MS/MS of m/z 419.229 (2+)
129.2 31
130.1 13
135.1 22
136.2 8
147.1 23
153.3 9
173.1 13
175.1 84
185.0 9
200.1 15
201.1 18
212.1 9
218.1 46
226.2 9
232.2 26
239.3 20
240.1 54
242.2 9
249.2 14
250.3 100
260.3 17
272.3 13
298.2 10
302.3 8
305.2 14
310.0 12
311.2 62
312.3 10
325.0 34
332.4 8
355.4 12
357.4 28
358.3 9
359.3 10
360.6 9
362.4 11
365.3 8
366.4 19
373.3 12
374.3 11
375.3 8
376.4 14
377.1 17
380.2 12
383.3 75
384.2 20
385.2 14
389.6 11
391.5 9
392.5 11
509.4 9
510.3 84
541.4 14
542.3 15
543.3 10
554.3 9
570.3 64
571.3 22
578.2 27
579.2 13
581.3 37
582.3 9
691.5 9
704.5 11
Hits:
1. QQAPYPK(+6.02) (confidence 0.90)
PTMs: a heavy SILAC label on K7
Formula: C32[13C]6H58N10O11
Share of listed intensity explained: 36%
Bond coverage: 5 of 6
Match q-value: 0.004
Protein: Uncharacterized protein YHR097C (YHR097C, P38809)
Location: 79-85
Order not shown by the fragments: P4-Y5
What each peak is: [(250.3, "y2"), (510.3, "y4"), (570.3, "b5-H2O"), (311.2, "b3-NH3"), (240.1, "b2-NH3"), (581.3, "y5"), (232.2, "y2-H2O"), (135.1, "y1-H2O"), (239.3, "b2-H2O"), (355.4, "y6 2+"), (582.3, "y5 isotope"), (153.3, "y1")]

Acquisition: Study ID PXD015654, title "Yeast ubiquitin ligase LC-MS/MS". organism=Saccharomyces cerevisiae. The study screens for substrates of the yeast ubiquitin ligase Hrt3 (F-box subunit of the SCF complex) by combining SILAC quantitative proteomics with Hrt3 overexpression and knockout. Light- and heavy-labelled cultures are mixed, and ubiquitin conjugates or total lysates are separated by SDS-PAGE into gel slices for LC-MS/MS. Sample conditions: material: cells; medium: synthetic complete medium (SILAC light/heavy); time: early logarithmic phase. Digestion was done with trypsin. Instrument: LTQ Orbitrap Velos (fragmentation by CID). Fragment tolerance: 0.5 m/z.